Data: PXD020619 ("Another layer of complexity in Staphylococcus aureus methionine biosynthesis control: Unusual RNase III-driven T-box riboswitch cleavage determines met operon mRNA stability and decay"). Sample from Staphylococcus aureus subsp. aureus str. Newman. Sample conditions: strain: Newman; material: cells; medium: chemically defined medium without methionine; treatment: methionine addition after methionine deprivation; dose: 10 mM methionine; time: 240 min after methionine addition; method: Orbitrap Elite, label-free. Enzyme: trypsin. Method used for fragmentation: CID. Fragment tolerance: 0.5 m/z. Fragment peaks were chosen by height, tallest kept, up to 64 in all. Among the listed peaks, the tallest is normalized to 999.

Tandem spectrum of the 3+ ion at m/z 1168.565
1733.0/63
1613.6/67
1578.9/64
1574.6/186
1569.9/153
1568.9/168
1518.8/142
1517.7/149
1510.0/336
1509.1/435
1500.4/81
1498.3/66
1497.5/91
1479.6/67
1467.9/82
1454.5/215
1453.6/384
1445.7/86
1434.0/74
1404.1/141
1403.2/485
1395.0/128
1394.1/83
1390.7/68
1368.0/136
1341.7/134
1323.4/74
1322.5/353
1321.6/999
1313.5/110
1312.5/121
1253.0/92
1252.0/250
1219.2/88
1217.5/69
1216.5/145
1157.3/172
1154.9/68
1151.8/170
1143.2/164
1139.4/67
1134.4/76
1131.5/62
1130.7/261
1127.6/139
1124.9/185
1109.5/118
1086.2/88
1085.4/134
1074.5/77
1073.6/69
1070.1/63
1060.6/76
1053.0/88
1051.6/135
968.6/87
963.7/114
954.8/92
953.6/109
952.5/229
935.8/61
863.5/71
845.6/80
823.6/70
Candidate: no confident match
Measured neutral mass: 3502.673 Da